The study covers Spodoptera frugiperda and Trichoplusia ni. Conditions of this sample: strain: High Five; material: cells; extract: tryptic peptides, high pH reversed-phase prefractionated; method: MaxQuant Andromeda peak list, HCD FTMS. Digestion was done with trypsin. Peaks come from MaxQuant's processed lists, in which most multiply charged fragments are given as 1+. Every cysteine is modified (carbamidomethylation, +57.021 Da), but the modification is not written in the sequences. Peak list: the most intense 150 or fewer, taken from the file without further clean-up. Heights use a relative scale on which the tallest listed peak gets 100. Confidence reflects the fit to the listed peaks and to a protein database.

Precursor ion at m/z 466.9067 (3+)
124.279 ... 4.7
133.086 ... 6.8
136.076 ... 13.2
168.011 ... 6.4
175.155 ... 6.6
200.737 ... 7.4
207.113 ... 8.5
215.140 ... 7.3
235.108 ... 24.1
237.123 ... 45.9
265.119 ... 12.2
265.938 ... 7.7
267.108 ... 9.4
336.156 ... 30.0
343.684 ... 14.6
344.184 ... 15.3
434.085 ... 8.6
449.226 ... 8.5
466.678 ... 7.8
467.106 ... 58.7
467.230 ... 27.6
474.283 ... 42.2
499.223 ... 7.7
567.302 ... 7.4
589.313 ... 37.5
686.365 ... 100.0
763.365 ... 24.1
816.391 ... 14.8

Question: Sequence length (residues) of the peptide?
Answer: The peptide has 11 residues.

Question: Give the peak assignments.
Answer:
474.283,y(3) +LWR
589.313,y(4) +D
686.365,y(5) +P
343.684,y(5)++
265.119,b(2) +TY
336.156,b(3) +A
499.223,b(4) +Y
237.123,a(2)
207.113,internal YA-CO
215.140,internal LT
235.108,internal YA
136.076,imm Y

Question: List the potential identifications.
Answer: TYAYLTPDLWR
Estimated confidence: high, 99%

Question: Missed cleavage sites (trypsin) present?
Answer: Missed cleavages: none.

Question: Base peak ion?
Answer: At m/z 686.365 the ion is y(5), which denotes the last 5 residues (PDLWR), charge 1+.